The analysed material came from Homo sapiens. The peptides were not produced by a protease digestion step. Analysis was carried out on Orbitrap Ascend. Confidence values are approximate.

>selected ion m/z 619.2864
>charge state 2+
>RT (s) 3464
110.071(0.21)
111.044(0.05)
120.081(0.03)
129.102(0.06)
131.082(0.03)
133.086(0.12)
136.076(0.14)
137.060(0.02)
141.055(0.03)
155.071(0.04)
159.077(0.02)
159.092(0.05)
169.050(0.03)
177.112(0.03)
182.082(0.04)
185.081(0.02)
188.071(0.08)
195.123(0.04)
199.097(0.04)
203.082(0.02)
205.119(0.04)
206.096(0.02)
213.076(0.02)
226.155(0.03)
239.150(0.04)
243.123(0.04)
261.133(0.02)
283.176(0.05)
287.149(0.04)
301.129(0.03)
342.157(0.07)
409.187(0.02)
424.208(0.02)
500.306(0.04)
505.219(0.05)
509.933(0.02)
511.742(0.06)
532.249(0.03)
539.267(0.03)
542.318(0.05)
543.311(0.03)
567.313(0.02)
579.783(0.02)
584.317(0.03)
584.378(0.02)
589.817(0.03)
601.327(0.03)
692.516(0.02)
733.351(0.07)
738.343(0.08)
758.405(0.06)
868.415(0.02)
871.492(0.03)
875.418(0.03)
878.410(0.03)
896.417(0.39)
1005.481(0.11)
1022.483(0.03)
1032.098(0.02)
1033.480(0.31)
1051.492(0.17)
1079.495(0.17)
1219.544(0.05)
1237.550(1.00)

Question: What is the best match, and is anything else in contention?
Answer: SAGPKYEYHW
Certainty: confident, 99%
Not ruled out: none in contention

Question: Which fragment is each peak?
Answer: 896.417 b(8) | 1033.480 b(9) | 110.071 imm. H | 1079.495 y(8) | 136.076 imm. Y | 1005.481 a(9) | 342.157 y(2) | 733.351 b(7) | 511.742 y(7) 2+ | 159.092 imm. W | 505.219 y(3) | 283.176 int(GPK) | 131.082 a(2) | 878.410 b(8)-H2O | 1022.483 y(7) | 159.077 b(2)

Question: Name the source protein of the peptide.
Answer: MOB kinase activator 1B (MOB1B, Q7L9L4), residues 88 to 97.